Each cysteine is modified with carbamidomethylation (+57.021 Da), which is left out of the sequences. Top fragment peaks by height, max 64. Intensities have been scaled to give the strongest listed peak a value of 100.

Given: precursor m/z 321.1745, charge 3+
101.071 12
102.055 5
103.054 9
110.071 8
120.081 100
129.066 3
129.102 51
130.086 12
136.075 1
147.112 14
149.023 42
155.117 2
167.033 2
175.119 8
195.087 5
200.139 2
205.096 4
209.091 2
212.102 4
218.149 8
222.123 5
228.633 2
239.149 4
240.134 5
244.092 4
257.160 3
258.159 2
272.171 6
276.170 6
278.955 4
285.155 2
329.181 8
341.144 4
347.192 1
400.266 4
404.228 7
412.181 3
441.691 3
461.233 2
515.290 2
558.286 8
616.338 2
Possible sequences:
- FKQPNEAK 0.99
Monoisotopic mass: 960.5029 Da
Precursor mass error: -1.3 ppm
Matched intensity: 67%
Bond coverage: 6 of 7
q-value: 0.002
Protein: Serine protease inhibitor A3L (Serpina3l, P05544)
Order not shown by the fragments: F1-K2
Fragment matches: imm F 120.081, y1-H2O+ 129.102, y1+ 147.112, imm Q 101.071, y1-NH3+ 130.086, y2+ 218.149, y3-H2O+ 329.181, y5+ 558.286, b3+ 404.228, b2+ 276.170, imm E 102.055, int(PN) 212.102, int(NE) 244.092, int(PNE) 341.144, int(KQ) 257.160, int(PNEA) 412.181, y4+ 461.233, b2-H2O+ 258.159, y2-H2O+ 200.139, y3+ 347.192

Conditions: This one is from Rattus norvegicus. Recorded for this sample: method: nanoLC-MS/MS, data-dependent acquisition, label-free. The peptides come from proteins digested with trypsin.